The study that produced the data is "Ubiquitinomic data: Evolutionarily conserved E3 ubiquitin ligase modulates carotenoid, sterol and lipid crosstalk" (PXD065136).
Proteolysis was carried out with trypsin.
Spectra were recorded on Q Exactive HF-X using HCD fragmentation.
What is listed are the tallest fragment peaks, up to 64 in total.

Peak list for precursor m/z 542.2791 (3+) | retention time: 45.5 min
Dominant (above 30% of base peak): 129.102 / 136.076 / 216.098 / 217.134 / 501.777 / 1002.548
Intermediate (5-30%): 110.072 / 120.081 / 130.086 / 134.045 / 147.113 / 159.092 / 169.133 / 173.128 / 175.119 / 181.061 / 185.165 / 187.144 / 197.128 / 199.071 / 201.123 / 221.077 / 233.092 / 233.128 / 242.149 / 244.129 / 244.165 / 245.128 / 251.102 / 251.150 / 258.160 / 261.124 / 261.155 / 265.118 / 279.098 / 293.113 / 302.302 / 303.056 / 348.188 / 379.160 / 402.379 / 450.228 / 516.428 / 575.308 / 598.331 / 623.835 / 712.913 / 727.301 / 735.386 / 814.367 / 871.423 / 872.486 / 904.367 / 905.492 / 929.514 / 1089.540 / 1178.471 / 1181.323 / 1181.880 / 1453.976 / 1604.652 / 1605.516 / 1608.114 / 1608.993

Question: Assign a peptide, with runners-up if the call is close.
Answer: SQYPFPAVHHISNK (0.99)

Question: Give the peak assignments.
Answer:
110.072  imm(H)
120.081  imm(F)
129.102  y1-H2O+
130.086  y1-NH3+
136.076  imm(Y)
147.113  y1+
173.128  int(IS-CO)
199.071  b2-NH3+
201.123  int(IS)
216.098  b2+
217.134  int(PF-CO)
233.128  int(YP-CO)
244.129  y2-NH3+
245.128  int(PF)
251.150  int(HI)
261.124  int(YP)
261.155  y2+
348.188  y3+
379.160  b3+
501.777  y9++
575.308  y10++
598.331  y5+
623.835  y11++
735.386  y6+
905.492  y8+
1002.548  y9+

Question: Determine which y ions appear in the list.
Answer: y1, y2, y3, y5, y6, y8, y9, y10 and y11.

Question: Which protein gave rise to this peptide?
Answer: Large ribosomal subunit protein uL30m (A0A0F7SJX9), residues 96 to 109.

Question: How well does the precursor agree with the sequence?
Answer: Using the theoretical m/z of 542.2792, one obtains an error of -0.2 ppm.

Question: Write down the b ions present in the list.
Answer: b2 and b3.